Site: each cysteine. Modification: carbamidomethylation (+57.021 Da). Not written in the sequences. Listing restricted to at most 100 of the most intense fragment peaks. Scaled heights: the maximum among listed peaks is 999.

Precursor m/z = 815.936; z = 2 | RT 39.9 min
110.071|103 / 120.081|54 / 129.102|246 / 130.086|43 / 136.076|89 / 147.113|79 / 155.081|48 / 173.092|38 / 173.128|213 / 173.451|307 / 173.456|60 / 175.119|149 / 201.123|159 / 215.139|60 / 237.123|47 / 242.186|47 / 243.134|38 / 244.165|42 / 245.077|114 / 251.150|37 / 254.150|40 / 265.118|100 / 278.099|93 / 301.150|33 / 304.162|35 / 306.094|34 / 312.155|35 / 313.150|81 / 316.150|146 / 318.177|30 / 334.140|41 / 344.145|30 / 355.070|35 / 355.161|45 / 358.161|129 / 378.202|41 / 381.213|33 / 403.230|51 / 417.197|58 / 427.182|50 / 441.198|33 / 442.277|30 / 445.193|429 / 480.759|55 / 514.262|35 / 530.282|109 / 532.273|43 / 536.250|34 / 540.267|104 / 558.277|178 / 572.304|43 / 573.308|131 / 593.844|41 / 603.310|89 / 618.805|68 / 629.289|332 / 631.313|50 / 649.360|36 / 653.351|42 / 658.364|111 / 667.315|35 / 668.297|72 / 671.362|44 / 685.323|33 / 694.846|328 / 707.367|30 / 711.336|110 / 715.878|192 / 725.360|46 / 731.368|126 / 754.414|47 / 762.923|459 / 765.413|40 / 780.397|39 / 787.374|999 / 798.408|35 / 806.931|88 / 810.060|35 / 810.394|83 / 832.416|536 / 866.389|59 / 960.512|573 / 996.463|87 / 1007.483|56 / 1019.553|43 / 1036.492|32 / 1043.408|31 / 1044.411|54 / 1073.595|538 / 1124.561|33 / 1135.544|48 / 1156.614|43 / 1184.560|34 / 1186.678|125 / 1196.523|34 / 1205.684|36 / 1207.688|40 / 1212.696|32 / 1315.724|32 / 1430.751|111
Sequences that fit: {"TVDEIIKTQAEVER": 0.99}
Formula: C69H119N19O26; Calculated monoisotopic mass: 1629.8574 Da; Bonds covered: 13 of 13; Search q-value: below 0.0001; Protein match: Methyl-accepting chemotaxis protein (SMUL_2132, A0AA86AM73); Protein's organism: Sulfurospirillum multivorans; Precursor neutral mass: 1629.857 Da
Peak labels: a(2) 173.128, y(1) 175.119, b(2) 201.123, internal-EI-CO 215.139, internal-IK 242.186, internal-EI 243.134, internal-DE 245.077, internal-TQA 301.150, y(2) 304.162, b(3) 316.150, internal-VDE 344.145, internal-DEI 358.161, y(3) 403.230, a(4) 417.197, b(4)-H2O 427.182, b(4) 445.193, y(8)++ 480.759, y(4)-H2O 514.262, a(5) 530.282, y(4) 532.273, b(5)-H2O 540.267, b(5) 558.277, y(10)++ 593.844, y(5) 603.310, y(11)-H2O++ 649.360, b(6)-H2O 653.351, y(11)++ 658.364, b(6) 671.362, y(12)-NH3++ 707.367, y(12)++ 715.878, y(6) 731.368, y(13)++ 765.413, precursor-H2O++ 806.931, y(7) 832.416, y(8) 960.512, y(9) 1073.595, y(10) 1186.678, y(11) 1315.724, y(12) 1430.751

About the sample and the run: Species in the dataset: Sulfurospirillum multivorans and Sulfurospirillum cavolei NBRC 109482. The sample: material: cells; extract: crude extract, short SDS gel cleanup. Digested with trypsin. Setup: Orbitrap Fusion, HCD.